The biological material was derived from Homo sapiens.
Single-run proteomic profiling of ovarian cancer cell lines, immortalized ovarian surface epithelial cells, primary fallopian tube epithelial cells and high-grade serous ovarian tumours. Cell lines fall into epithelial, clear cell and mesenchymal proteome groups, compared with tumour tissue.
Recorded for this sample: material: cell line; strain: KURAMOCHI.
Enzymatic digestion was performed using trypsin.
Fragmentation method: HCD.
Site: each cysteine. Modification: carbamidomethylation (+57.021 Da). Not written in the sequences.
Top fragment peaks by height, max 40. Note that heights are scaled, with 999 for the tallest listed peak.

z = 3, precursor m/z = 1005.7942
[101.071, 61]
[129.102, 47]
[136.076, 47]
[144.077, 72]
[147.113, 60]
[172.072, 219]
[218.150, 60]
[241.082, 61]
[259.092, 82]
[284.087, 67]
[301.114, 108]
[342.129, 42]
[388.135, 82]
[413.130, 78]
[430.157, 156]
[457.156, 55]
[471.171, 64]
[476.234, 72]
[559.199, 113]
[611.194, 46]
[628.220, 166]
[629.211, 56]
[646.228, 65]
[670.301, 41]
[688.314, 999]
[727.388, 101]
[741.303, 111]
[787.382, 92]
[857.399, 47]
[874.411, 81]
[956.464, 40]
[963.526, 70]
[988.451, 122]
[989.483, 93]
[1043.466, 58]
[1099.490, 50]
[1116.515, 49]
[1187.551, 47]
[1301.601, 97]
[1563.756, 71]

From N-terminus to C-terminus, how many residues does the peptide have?
27 residues long.

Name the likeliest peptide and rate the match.
#1 [Carbamyl]-QEEESLGQVTDQVEVNAQNSVPDEEAK	0.99

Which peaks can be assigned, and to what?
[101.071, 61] immonium Q
[129.102, 47] y1-18
[136.076, 47] unassigned
[144.077, 72] a1
[147.113, 60] y1
[172.072, 219] b1
[218.150, 60] y2
[241.082, 61] EE-18 internal
[259.092, 82] EE internal
[284.087, 67] b2-17
[301.114, 108] b2
[342.129, 42] PDE internal
[388.135, 82] EEE internal
[413.130, 78] b3-17
[430.157, 156] b3
[457.156, 55] unassigned
[471.171, 64] PDEE internal
[476.234, 72] y4
[559.199, 113] b4
[611.194, 46] unassigned
[628.220, 166] b5-18
[629.211, 56] unassigned
[646.228, 65] b5
[670.301, 41] y6-18
[688.314, 999] y6
[727.388, 101] unassigned
[741.303, 111] b6-18
[787.382, 92] y7
[857.399, 47] unassigned
[874.411, 81] y8
[956.464, 40] unassigned
[963.526, 70] unassigned
[988.451, 122] y9
[989.483, 93] unassigned
[1043.466, 58] b9
[1099.490, 50] y10-17
[1116.515, 49] y10
[1187.551, 47] y11
[1301.601, 97] y12
[1563.756, 71] unassigned

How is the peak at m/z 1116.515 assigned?
At m/z 1116.515 the ion is y10, which denotes the last 10 residues (QNSVPDEEAK), charge 1+.

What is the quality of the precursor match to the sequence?
The expected m/z is 1005.7936, making the error +0.6 ppm.

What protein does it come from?
Caldesmon (CALD1, Q05682), residues 54 to 80.